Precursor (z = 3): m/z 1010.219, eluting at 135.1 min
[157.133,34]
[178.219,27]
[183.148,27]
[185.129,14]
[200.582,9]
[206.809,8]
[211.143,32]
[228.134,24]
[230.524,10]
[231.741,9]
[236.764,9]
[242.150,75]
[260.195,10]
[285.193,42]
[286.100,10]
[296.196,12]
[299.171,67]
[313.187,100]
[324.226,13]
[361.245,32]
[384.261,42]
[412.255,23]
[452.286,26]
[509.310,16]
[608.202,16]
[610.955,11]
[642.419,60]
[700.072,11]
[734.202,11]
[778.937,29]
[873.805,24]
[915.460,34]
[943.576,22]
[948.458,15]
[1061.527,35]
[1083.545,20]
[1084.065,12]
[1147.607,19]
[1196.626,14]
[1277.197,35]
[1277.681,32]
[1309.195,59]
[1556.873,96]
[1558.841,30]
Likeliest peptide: AIGAVPLIQGEYM(ox)IPC(cam)EKVSTLPAITLK [probable]
Explained intensity: 71%
Bond coverage: 11 of 27
From protein: Cathepsin D (CTSD, P07339)
Taxon: Homo sapiens
Explained peaks: 260.195 is y2, 361.245 is y3, 642.419 is y6, 943.576 is y9, 1556.873 is y14, 778.937 is y14 2+, 1147.607 is y20 2+, 1309.195 is y23 2+, 185.129 is b2, 242.150 is b3, 313.187 is b4, 412.255 is b5, 509.310 is b6, 1277.197 is y23-CH4SO 2+, 157.133 is a2, 285.193 is a4, 384.261 is a5, 183.148 is int. PL-CO, 211.143 is int. PL, 228.134 is int. GAV, 299.171 is int. IQG, 324.226 is int. PLI, 452.286 is int. PLIQ

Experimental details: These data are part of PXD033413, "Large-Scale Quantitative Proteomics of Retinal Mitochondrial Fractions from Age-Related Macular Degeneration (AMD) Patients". The sample analysed here came from Homo sapiens. Experimental condition: material: retinal pigment epithelium, organelle-enriched fraction; clinical group: no AMD (Minnesota Grading System stage 1). Enzymatic digestion was performed using trypsin. These spectra were measured on Orbitrap Fusion Lumos.